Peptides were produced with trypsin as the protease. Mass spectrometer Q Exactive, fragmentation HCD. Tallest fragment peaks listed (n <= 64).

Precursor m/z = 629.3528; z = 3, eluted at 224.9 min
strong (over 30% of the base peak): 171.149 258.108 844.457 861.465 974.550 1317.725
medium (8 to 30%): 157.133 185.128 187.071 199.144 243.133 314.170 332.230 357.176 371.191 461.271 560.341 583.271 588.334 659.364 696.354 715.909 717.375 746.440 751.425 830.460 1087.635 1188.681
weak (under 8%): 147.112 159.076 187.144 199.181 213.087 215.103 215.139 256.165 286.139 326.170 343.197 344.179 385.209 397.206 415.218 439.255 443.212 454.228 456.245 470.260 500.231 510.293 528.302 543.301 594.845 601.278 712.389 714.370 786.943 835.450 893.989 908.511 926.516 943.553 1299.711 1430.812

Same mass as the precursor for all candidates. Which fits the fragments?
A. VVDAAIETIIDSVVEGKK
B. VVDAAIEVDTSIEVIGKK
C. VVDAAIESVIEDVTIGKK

Final answer: A, VVDAAIETIIDSVVEGKK. b and y ions matched: 22 for A, 16 for B and 16 for C.

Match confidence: confident, 99%
Identified fragments: 147.11 = y1; 157.13 = AI-CO internal; 159.08 = DA-CO internal; 171.15 = a2; 185.13 = AI internal; 187.07 = DA internal; 187.14 = TI-CO internal; 199.14 = b2; 215.10 = VD internal; 215.14 = TI internal; 243.13 = IE internal; 256.17 = AAI internal; 258.11 = DAA internal; 286.14 = VDA internal; 314.17 = b3; 326.17 = IET-H2O internal; 332.23 = y3; 344.18 = IET internal; 357.18 = VDAA internal; 371.19 = DAAI internal; 385.21 = b4; 415.22 = AIET internal; 456.25 = b5; 461.27 = y4; 560.34 = y5; 594.85 = y11²⁺; 659.36 = y12²⁺; 715.91 = y13²⁺; 746.44 = y7; 751.43 = y14²⁺; 786.94 = y15²⁺; 835.45 = y16-H2O²⁺; 844.46 = y16²⁺; 861.47 = y8; 893.99 = y17²⁺; 974.55 = y9; 1087.64 = y10; 1188.68 = y11; 1299.71 = y12-H2O; 1317.73 = y12; 1430.81 = y13